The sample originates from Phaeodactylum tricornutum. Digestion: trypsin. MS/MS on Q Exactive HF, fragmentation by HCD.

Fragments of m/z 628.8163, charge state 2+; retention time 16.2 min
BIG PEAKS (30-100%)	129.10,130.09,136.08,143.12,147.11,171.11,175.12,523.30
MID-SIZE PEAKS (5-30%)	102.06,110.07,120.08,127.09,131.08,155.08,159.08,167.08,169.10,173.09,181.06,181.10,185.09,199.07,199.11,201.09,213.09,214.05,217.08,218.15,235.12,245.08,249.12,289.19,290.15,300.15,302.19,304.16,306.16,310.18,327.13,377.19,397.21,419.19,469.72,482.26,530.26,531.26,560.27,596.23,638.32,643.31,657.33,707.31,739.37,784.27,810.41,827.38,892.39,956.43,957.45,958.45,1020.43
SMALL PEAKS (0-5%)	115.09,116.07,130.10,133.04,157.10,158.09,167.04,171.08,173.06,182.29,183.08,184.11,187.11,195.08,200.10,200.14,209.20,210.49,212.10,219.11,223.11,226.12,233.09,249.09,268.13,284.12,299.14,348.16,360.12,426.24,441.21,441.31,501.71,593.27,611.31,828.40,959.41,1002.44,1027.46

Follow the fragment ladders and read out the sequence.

The precursor sits at m/z 628.8163 with charge 2+, so the neutral mass is 1255.618 Da.

Here is the y series, read from the C-terminus and starting from water plus a proton (19.018):
y1 147.11: +128.09 = K
y2 218.15: +71.04 = A
y3 289.19: +71.04 = A
y4 426.24: +137.05 = H
y5 523.30: +97.06 = P
y6 638.32: +115.02 = D
y7 739.37: +101.05 = T
y8 810.41: +71.04 = A
Mass difference, last y ion to MH+: 446.22 = a gap (residues unknown)

Beginning at a proton (1.007), read the b ions from the N-terminus:
b2 171.11: +170.10 = possibly A + V, or G + L/I (order not shown)
b3 300.15: +129.04 = E

Joining the ladders at b 300.15 and y 810.41: 147.07 = F

These singly charged ions give only part of the sequence: [170.10 Da]EFATDPHAAK.

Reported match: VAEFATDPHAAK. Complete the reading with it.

Gap 170.10 -> VA (170.106)
Its calculated mass is 1255.620 Da, and the precursor gives 1255.618.

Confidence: high
Ion assignments:
147.11  y(1)
218.15  y(2)
289.19  y(3)
426.24  y(4)
523.30  y(5)
638.32  y(6)
739.37  y(7)
810.41  y(8)
171.11  b(2)
300.15  b(3)
129.10  y(1)-18
130.09  y(1)-17
200.14  y(2)-18
143.12  a(2)
306.16  int. PHA
377.19  int. PHAA
102.06  imm(E)
110.07  imm(H)
120.08  imm(F)